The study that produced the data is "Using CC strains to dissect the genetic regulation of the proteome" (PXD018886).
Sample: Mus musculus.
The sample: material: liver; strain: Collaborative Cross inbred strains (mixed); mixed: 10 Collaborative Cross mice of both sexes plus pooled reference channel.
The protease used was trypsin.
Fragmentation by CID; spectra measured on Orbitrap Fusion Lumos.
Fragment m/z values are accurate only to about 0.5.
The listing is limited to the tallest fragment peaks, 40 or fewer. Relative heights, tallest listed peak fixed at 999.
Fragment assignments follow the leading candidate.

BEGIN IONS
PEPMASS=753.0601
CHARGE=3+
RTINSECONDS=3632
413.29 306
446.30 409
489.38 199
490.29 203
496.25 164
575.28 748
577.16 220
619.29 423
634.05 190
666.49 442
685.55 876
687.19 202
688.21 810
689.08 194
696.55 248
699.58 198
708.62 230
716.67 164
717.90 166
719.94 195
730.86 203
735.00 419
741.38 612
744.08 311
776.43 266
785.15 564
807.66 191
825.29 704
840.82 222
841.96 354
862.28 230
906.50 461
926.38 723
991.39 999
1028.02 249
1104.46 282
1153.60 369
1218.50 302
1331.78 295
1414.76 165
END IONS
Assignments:
| m/z | ion |
|---|---|
| 446.30 | y4 |
| 575.28 | y5 +E |
| 688.21 | y6 +I |
| 825.29 | y7 +H |
| 413.29 | y7 2+ |
| 926.38 | y8 +T |
| 1153.60 | y10 +NL |
| 577.16 | y10 2+ |
| 634.05 | y11 2+ +I |
| 490.29 | b2 +[TMT6plex]-LF |
| 619.29 | b3 +E |
| 862.28 | b5 +EN |
| 991.39 | b6 +E |
| 496.25 | b6 2+ |
| 1104.46 | b7 +I |
| 1218.50 | b8 +N |
| 1331.78 | b9 +L |
| 666.49 | b9 2+ |
| 716.67 | b10 2+ +T |
| 785.15 | b11 2+ +H |
| 841.96 | b12 2+ +I |
| 906.50 | b13 2+ +E |
| 1028.02 | b15 2+ +SR |
| 776.43 | b11-H2O 2+ |
| 689.08 | y6 isotope |
Top candidate: [TMT6plex]-LFEENEINLTHIESRPS [high, 99%]
Modified residues: a TMT 6/10/11-plex tag on the N-terminus | Chemical formula: C96[13C]4H158N25[15N]O33 | Calculated mass: 2256.1589 Da | Precursor mass error: -0.2 ppm | Share of listed intensity explained: 69% | Cleavages seen: 12 of 16 | Protein: Phenylalanine-4-hydroxylase (Pah, P16331) | Protein positions: 54-70